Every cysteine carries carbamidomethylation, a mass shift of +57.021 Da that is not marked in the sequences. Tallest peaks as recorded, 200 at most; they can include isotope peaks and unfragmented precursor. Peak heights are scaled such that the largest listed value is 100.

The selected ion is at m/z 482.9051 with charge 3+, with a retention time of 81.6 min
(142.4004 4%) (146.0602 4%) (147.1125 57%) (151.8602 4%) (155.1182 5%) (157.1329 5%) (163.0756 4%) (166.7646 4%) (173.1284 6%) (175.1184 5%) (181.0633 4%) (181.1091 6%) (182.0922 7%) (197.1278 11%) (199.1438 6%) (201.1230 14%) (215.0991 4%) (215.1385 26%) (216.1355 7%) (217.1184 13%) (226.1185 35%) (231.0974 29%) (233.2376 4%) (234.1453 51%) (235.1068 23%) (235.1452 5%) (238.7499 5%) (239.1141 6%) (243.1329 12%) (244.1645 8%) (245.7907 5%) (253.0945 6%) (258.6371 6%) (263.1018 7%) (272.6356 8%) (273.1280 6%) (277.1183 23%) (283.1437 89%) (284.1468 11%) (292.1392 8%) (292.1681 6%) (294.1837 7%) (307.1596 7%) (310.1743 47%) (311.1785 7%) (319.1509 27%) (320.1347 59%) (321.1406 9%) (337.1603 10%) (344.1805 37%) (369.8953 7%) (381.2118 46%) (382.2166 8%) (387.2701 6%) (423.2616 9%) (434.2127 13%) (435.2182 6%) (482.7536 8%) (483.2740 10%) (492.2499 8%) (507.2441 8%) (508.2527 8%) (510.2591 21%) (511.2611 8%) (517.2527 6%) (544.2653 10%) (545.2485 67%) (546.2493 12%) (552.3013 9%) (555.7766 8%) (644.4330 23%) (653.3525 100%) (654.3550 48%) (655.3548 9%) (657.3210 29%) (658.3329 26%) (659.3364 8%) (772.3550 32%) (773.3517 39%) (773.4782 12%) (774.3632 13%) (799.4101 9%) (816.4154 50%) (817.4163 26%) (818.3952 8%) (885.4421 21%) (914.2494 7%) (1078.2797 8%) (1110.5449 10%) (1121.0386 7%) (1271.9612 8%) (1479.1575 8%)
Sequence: QAHPQIDFEFSK
Estimated confidence: 99%
Calculated monoisotopic mass: 1445.6939 Da
Mass error: -0.3 ppm
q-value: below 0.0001
Organism: Bdellovibrio bacteriovorus
Identified fragments: 147.1125 is y1, 182.0922 is b2-H2O, 216.1355 is y2-H2O, 217.1184 is y2-NH3, 226.1185 is int(PQ), 234.1453 is y2, 235.1068 is int(FS), 263.1018 is int(DF), 272.6356 is b5-H2O^2, 273.1280 is b5-NH3^2, 277.1183 is int(FE), 319.1509 is b3-H2O, 320.1347 is b3-NH3, 321.1406 is b3-NH3 M+1, 337.1603 is b3, 381.2118 is y3, 382.2166 is y3 M+1, 434.2127 is b4, 435.2182 is b4 M+1, 492.2499 is y4-H2O, 507.2441 is y8^2, 510.2591 is y4, 511.2611 is y4 M+1, 544.2653 is b5-H2O, 545.2485 is b5-NH3, 546.2493 is b5-NH3 M+1, 555.7766 is y9^2, 657.3210 is y5, 658.3329 is b6-NH3, 659.3364 is b6-NH3 M+1, 772.3550 is y6, 773.3517 is b7-NH3, 885.4421 is y7, 1110.5449 is y9

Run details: Sample details: organism: Bdellovibrio bacteriovorus; material: cells; extract: whole cell extract; method: Q Exactive, HCD, 120 min gradient. The peptides result from digestion with trypsin. Peptides were fragmented with HCD.